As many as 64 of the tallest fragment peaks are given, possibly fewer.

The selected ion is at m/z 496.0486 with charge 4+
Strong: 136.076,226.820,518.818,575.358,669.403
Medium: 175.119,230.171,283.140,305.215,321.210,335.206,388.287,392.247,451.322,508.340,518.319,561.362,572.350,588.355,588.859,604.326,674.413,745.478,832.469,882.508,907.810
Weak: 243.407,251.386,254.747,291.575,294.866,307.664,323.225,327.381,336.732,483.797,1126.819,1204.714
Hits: {"(tmtpro)-SPDK(tmtpro)IYPGQVLR": 0.99}
Modifications: a TMTpro tag on the N-terminus and a TMTpro tag on K4
Molecular formula: C78[13C]14H151N19[15N]4O24
Monoisotopic mass: 1980.1653 Da
Explained intensity: 59%
Bonds covered: 7 of 11
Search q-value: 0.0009
Measured neutral mass: 1980.165 Da
Order not shown by the fragments: P2-D3, G8-L11
Fragment matches: {"136.076": "immonium Y", "175.119": "y1", "283.140": "int(PGQ)", "305.215": "tag ion", "335.206": "y6++", "392.247": "b1", "518.818": "b4++", "572.350": "y5", "575.358": "b5++", "604.326": "b3", "669.403": "y6", "832.469": "y7"}

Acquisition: The protease used was trypsin. The spectra were recorded on Orbitrap Fusion Lumos.